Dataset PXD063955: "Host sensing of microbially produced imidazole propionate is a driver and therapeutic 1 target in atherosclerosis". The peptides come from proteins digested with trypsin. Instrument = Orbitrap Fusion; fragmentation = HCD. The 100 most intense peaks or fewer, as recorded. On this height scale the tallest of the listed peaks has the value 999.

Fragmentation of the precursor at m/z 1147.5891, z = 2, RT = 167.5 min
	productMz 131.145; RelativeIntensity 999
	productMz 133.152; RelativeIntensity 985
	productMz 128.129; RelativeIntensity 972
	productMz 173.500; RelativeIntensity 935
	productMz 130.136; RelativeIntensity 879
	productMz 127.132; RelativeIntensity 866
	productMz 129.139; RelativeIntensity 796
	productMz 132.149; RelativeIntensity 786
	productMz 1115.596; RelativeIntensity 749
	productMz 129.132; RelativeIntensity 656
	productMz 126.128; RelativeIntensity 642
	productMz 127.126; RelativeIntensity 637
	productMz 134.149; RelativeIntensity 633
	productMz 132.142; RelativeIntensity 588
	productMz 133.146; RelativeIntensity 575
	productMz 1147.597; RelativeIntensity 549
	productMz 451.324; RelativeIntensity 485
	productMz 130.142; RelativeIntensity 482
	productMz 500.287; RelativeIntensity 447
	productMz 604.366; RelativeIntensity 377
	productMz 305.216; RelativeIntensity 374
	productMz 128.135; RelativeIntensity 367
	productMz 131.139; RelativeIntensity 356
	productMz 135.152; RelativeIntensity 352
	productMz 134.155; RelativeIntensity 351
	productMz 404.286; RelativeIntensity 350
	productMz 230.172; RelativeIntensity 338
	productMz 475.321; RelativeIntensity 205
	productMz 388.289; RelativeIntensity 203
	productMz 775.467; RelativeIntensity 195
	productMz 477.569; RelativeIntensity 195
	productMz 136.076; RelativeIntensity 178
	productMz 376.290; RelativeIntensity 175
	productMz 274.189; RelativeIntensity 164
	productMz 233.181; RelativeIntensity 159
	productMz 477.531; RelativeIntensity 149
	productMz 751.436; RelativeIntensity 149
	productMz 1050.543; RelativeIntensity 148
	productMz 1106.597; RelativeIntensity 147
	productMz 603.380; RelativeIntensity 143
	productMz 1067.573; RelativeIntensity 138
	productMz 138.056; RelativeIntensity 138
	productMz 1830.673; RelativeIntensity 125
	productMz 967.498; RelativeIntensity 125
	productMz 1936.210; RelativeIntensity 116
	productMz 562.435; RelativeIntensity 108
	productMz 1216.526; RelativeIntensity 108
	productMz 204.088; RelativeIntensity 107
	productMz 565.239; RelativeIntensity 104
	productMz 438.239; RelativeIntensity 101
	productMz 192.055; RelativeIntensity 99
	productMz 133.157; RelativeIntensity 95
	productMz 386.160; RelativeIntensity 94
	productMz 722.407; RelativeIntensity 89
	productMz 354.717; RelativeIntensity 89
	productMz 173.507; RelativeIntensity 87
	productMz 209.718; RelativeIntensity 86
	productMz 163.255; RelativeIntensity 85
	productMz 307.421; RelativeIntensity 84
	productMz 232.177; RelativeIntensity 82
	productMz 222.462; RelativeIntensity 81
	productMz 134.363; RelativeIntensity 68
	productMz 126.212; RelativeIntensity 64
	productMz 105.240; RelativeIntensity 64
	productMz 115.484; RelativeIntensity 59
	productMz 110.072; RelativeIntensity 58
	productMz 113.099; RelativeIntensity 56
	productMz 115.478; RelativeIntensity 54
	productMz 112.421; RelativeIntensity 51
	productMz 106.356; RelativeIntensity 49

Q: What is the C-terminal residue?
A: Lysine (K)

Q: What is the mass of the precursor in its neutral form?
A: The value is 2293.164 Da, the product of (m/z − 1.00728) and 2.

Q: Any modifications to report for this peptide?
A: The answer is yes: a TMTpro tag on the N-terminus, oxidation on M9 and a TMTpro tag on K14.

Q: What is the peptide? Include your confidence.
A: (tmtpro)-VAEFTTNLM(ox)EEEEK(tmtpro)
Chance of being right: 0.99

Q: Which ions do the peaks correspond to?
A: 131.145 -> tag reporter, 133.152 -> tag reporter, 128.129 -> tag reporter, 130.136 -> tag reporter, 127.132 -> tag reporter, 129.139 -> tag reporter, 132.149 -> tag reporter, 1115.596 -> precursor-CH4SO^2, 129.132 -> tag reporter, 126.128 -> tag reporter, 127.126 -> tag reporter, 134.149 -> tag reporter, 132.142 -> tag reporter, 133.146 -> tag reporter, 1147.597 -> precursor^2, 451.324 -> y1, 130.142 -> tag reporter, 604.366 -> b3, 305.216 -> cleaved tag, 128.135 -> tag reporter, 131.139 -> tag reporter, 135.152 -> tag reporter, 134.155 -> tag reporter, 404.286 -> b1, 475.321 -> b2, 376.290 -> a1, 751.436 -> b4, 1050.543 -> b7-NH3, 1067.573 -> b7, 967.498 -> y5, 133.157 -> tag reporter

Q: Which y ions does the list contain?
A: y1 and y5.